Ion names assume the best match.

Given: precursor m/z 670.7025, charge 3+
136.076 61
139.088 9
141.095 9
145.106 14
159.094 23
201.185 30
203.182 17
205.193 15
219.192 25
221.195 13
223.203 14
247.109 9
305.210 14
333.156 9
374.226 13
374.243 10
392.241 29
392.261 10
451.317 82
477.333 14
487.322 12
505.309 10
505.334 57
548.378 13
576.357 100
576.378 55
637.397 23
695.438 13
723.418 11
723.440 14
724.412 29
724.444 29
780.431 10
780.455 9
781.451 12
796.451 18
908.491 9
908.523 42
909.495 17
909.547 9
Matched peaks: 136.076 -> Imm-Y | 159.094 -> Imm-W | 305.210 -> whole tag | 333.156 -> int FGQ | 392.241 -> b(1) | 451.317 -> y(1) | 477.333 -> a(2) | 487.322 -> b(2)-H2O | 505.334 -> b(2) | 548.378 -> a(3) | 576.357 -> b(3) | 637.397 -> y(2) | 695.438 -> a(4) | 723.440 -> b(4) | 780.455 -> b(5) | 908.523 -> b(6)
Candidates: {"(+304.21)-SLAFGQYSQSWK(+304.21)": "near certain"}
Modified residues: an iTRAQ 8-plex tag on the N-terminus and an iTRAQ 8-plex tag on K12
Molecular formula: C79[13C]14H140N22[15N]2O25
Calculated monoisotopic mass: 2009.0832 Da
Precursor mass error: +1.2 ppm
Order not fixed by the main ion series: Y7-S10

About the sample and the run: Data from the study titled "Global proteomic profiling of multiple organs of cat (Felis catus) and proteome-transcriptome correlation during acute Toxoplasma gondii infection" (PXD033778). Sample source (organism): Felis catus. Sample conditions: time: 7 days post-infection. Digestion enzyme: trypsin. MS instrument: TripleTOF 5600.